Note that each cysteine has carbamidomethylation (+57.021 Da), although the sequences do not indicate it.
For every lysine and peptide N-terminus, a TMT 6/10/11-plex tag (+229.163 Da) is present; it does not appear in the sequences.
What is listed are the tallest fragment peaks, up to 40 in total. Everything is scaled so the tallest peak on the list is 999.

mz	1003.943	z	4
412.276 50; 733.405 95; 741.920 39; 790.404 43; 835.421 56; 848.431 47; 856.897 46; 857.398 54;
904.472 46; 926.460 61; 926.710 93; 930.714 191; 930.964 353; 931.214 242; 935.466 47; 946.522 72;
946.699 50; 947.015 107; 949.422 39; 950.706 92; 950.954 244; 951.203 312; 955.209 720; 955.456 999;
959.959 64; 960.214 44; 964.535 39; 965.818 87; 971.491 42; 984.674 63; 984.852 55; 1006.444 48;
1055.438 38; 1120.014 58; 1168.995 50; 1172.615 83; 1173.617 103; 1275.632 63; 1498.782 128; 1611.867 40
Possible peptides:
1) KIIES[Phospho]EEET[Phospho]NINS[Phospho]DDEEEEEEYQRK, 50%
Neutral mass: 4011.743 Da
Assignments: 790.404 = b9-H3PO4(2+), 856.897 = y11(2+), 857.398 = y11(2+) 13C

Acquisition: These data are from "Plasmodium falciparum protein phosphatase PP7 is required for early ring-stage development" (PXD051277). The sample derives from Plasmodium falciparum 3D7. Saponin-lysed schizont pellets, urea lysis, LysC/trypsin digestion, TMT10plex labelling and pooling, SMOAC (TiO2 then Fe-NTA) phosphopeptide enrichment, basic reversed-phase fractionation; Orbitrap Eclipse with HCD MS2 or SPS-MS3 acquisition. Sample conditions: strain: 3D7 DiCre PP7-HA:loxP; material: schizonts (saponin-lysed parasite pellet); medium: RPMI 1640 with Albumax II in human erythrocytes; extract: SMOAC phosphopeptide enrichment, basic reversed-phase fractionation; tmt channels: vehicle (DMSO) vs rapamycin-induced PP7 disruption, 5 each; fraction: fraction 4. The proteins underwent trypsin digestion. Instrument: Orbitrap Eclipse; fragmentation: CID.